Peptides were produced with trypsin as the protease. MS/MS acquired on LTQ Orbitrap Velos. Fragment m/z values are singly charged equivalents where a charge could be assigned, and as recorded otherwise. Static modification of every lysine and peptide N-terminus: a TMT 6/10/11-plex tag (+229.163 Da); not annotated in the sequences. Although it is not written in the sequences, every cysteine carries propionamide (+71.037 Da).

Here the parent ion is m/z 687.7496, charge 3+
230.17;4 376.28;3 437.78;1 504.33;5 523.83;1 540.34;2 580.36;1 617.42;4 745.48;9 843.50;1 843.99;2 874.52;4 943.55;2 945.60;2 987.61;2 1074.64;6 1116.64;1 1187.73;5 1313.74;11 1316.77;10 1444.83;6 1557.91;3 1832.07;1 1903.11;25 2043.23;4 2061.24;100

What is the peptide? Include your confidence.
  CKLAELEGALQK (prob. 0.99)

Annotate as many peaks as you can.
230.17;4 [cleaved tag] 376.28;3 [y(1)+] 437.78;1 [b(3)++] 504.33;5 [y(2)+] 523.83;1 [?] 540.34;2 [?] 580.36;1 [?] 617.42;4 [y(3)+] 745.48;9 [y(5)+] 843.50;1 [?] 843.99;2 [?] 874.52;4 [y(6)+] 943.55;2 [?] 945.60;2 [b(4)+] 987.61;2 [y(7)+] 1074.64;6 [b(5)+] 1116.64;1 [?] 1187.73;5 [b(6)+] 1313.74;11 [?] 1316.77;10 [b(7)+] 1444.83;6 [b(9)+] 1557.91;3 [b(10)+] 1832.07;1 [?] 1903.11;25 [?] 2043.23;4 [?] 2061.24;100 [precursor+]

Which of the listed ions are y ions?
y1, y2, y3, y5, y6 and y7.

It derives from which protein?
Keratin, type II cuticular Hb1 (Krt81, Q9ERE2), residues 366 to 377 (other genes whose proteins hold it: 4).

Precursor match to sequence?
The mass error is -0.1 ppm, as the calculated m/z is 687.7497.

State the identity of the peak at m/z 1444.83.
m/z 1444.83 = b(9)+; the first 9 residues (CKLAELEGA), charge 1+.